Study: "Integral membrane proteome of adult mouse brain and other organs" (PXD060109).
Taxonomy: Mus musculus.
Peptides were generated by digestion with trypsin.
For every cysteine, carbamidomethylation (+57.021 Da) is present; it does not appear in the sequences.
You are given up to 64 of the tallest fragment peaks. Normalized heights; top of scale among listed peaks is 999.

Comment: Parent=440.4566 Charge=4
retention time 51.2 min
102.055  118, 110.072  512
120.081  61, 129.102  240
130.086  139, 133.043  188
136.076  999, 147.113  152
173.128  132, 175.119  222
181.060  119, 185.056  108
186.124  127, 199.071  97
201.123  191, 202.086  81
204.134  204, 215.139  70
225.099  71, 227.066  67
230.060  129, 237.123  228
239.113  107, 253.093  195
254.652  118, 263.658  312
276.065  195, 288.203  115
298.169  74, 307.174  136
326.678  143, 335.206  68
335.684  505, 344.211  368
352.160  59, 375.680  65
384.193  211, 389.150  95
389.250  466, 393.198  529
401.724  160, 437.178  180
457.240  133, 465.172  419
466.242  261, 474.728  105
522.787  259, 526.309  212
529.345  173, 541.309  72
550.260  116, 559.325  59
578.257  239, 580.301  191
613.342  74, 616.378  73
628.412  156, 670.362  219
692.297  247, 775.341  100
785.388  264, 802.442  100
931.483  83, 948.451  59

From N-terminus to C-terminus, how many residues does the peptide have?
Its length is 15 residues.

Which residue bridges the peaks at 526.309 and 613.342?
Taking the difference yields 87.033, in agreement with serine (S), residue mass 87.032.

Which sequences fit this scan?
EDTHLNTYDGSHTLR [99%]

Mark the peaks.
175.119 y1 | 288.203 y2 | 389.250 y3 | 526.309 y4 | 263.658 y4 2+ | 613.342 y5 | 307.174 y5 2+ | 670.362 y6 | 335.684 y6 2+ | 785.388 y7 | 393.198 y7 2+ | 948.451 y8 | 474.728 y8 2+ | 186.124 y3-H2O 2+ | 254.652 y4-H2O 2+ | 298.169 y5-H2O 2+ | 326.678 y6-H2O 2+ | 384.193 y7-H2O 2+ | 227.066 b2-H2O | 465.172 b4-H2O | 578.257 b5-H2O | 692.297 b6-H2O | 102.055 a1 | 215.139 int(TL) | 225.099 int(SH) | 239.113 int(TH) | 466.242 int(THLN) | 110.072 immonium H | 136.076 immonium Y

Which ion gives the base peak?
The signal at m/z 136.076 corresponds to immonium Y, namely the immonium ion of tyrosine.